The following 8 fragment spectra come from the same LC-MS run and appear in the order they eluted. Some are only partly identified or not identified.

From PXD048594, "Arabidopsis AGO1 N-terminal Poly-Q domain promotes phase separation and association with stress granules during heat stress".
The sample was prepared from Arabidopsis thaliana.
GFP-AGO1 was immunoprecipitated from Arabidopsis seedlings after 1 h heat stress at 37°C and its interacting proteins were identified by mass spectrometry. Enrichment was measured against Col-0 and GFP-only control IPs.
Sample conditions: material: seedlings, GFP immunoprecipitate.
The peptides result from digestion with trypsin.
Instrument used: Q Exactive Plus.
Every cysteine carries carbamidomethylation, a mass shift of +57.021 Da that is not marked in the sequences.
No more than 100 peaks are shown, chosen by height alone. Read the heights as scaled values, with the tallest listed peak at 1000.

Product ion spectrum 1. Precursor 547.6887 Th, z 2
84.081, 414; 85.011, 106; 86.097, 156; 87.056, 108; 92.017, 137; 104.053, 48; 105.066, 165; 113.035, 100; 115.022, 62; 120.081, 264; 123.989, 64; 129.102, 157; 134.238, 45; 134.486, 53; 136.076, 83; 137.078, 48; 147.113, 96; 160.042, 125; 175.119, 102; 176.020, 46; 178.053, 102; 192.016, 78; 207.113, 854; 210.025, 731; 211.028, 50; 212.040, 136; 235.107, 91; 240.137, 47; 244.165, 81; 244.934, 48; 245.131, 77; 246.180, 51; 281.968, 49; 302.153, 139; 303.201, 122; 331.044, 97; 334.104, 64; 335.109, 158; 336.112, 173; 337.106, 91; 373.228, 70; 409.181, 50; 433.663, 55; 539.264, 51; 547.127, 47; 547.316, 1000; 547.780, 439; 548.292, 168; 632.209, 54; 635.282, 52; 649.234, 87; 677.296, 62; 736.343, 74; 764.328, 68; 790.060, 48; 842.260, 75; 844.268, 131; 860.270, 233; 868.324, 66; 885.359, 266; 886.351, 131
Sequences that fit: no peptide assigned

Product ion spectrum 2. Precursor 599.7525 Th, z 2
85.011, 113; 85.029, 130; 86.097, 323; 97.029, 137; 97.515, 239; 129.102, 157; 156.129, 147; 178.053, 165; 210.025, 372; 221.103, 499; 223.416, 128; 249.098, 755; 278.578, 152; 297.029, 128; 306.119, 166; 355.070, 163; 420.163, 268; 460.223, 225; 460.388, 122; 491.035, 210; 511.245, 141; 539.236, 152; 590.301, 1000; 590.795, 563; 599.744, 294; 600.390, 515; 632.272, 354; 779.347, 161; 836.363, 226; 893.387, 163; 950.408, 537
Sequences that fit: unknown

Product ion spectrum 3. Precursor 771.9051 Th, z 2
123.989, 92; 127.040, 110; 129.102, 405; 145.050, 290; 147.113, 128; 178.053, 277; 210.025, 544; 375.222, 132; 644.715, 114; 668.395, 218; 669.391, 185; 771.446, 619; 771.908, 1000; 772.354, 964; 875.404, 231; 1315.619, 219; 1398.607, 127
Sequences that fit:
- KVESGGSETPPVVEK (90%)
Annotated peaks:
* 129.102 = y1-H2O
* 147.113 = y1
* 375.222 = y3
* 668.395 = y6
* 875.404 = b9
* 1315.619 = y13

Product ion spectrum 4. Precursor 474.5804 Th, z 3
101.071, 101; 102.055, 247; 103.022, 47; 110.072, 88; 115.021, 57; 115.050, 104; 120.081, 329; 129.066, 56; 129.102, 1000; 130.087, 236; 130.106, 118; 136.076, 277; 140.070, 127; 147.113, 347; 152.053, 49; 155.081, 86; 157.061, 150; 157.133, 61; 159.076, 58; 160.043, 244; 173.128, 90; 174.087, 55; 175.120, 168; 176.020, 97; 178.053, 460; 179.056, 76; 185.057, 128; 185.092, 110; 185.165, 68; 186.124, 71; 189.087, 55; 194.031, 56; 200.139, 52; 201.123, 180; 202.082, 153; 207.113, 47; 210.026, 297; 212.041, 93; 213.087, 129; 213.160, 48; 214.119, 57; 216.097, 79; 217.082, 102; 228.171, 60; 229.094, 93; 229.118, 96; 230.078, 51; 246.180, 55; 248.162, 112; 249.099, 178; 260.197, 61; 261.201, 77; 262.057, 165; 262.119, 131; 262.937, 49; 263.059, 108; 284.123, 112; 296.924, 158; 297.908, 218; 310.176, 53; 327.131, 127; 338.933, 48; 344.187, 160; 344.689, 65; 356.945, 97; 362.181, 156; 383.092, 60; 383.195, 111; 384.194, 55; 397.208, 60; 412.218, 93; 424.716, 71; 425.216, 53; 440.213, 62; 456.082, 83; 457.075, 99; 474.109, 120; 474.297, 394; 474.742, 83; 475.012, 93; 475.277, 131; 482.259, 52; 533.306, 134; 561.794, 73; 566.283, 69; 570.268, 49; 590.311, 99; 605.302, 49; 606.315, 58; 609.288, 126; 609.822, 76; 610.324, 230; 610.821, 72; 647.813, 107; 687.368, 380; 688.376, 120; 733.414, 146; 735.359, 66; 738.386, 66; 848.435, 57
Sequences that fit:
- VKYSQEPDNITK (80%)
Annotated peaks:
* 101.071 = imm Q
* 102.055 = imm E
* 129.102 = y1-H2O
* 130.087 = y1-NH3
* 130.106 = y1-H2O 13C
* 136.076 = imm Y
* 147.113 = y1
* 228.171 = b2
* 248.162 = y2
* 344.187 = y6^2
* 344.689 = y6^2 13C
* 590.311 = y5
* 606.315 = b5
* 687.368 = y6
* 688.376 = y6 13C
* 735.359 = b6

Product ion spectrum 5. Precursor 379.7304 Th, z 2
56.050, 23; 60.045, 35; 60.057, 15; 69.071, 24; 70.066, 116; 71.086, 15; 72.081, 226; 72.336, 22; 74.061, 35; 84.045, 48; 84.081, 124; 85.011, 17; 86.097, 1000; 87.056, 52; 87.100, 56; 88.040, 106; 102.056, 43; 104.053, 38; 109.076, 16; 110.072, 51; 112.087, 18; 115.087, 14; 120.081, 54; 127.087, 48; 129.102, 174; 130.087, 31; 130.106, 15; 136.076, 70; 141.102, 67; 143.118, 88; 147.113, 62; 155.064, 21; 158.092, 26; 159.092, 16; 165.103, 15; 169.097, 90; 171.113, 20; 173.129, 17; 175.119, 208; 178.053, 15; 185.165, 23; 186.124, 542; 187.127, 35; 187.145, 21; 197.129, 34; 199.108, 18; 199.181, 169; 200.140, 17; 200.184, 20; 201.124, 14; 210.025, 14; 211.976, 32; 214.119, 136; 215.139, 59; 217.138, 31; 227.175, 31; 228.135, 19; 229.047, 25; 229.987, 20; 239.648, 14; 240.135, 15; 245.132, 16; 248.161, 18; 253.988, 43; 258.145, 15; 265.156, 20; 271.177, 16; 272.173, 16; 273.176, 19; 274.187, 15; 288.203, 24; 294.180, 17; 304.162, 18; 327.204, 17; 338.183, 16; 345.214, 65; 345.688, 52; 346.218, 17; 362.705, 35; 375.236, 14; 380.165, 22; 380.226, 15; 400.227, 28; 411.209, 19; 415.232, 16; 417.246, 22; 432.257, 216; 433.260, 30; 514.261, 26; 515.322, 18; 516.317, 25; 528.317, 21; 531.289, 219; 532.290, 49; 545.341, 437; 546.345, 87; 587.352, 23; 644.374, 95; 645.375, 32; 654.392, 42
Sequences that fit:
- NVIGSLR (70%)
Annotated peaks:
* 60.045 = imm S
* 72.081 = imm V
* 86.097 = imm L/I
* 87.056 = a1
* 87.100 = imm L/I 13C
* 112.087 = imm R-NH3
* 143.118 = int(IG-CO)
* 158.092 = y1-NH3
* 171.113 = int(IG)
* 173.129 = int(SL-CO)
* 175.119 = y1
* 186.124 = a2
* 187.127 = a2 13C
* 201.124 = int(SL)
* 214.119 = b2
* 240.135 = int(IGS-H2O)
* 258.145 = int(IGS)
* 271.177 = y2-NH3
* 273.176 = y5^2
* 288.203 = y2
* 327.204 = b3
* 375.236 = y3
* 415.232 = y4-NH3
* 432.257 = y4
* 433.260 = y4 13C
* 528.317 = y5-NH3
* 545.341 = y5
* 546.345 = y5 13C

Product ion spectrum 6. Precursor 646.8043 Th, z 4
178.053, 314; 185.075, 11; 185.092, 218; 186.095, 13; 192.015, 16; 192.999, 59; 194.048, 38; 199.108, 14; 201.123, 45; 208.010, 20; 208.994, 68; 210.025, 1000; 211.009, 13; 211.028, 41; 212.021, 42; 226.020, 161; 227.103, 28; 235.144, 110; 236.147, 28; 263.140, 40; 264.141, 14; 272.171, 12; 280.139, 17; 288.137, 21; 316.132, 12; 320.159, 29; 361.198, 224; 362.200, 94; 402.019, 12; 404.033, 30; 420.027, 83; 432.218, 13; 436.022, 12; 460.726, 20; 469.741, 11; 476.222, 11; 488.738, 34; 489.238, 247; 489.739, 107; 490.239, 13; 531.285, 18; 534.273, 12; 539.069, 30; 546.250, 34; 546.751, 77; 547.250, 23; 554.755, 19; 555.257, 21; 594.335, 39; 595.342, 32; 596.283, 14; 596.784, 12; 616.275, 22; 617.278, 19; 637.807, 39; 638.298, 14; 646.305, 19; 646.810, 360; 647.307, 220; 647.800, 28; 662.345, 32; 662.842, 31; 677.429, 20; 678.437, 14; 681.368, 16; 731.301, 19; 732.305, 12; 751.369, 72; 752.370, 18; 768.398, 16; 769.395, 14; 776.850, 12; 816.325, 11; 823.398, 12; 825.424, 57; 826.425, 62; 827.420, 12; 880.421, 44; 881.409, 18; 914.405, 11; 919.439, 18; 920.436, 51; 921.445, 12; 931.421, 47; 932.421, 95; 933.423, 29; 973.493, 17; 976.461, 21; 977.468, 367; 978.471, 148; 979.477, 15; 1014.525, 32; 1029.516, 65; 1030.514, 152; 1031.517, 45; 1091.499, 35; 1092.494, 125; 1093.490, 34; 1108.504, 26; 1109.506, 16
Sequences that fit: not identified
Part of the spectrum fits: YVGFGSSPGPAPR [z=2] - b2 263.140, y2 272.171, b3 320.159, y6 594.335, y7 681.368, y8 768.398, y9 825.424, y11 1029.516

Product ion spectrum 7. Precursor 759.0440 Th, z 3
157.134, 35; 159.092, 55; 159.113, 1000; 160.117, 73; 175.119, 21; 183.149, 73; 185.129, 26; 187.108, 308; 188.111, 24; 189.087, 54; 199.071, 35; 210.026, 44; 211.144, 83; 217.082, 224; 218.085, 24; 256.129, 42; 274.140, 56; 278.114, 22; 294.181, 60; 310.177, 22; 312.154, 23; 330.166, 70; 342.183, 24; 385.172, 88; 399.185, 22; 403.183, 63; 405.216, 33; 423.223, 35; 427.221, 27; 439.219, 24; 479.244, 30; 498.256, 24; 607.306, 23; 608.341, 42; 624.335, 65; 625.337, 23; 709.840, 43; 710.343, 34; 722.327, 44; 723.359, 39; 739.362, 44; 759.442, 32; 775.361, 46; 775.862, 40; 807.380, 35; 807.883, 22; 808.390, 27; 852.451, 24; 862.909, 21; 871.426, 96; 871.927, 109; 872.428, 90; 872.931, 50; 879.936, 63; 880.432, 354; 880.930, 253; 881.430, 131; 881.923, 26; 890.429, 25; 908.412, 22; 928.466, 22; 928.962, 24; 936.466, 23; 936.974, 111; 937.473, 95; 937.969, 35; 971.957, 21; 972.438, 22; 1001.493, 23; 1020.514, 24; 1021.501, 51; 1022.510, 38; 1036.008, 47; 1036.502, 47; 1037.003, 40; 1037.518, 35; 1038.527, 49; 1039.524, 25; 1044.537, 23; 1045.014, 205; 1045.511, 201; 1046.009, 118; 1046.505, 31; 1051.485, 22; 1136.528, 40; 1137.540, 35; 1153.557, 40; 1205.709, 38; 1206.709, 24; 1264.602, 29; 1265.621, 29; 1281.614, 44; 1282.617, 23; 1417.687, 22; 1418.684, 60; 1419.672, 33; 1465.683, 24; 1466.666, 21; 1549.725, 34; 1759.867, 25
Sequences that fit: none found

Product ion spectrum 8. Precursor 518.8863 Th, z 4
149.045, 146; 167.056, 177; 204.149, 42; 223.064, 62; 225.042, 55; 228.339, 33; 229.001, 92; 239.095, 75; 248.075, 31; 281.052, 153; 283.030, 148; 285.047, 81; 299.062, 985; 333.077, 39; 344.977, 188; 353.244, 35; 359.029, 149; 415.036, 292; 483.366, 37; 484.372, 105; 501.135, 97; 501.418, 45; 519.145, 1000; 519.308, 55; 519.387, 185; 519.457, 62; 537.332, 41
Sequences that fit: no peptide assigned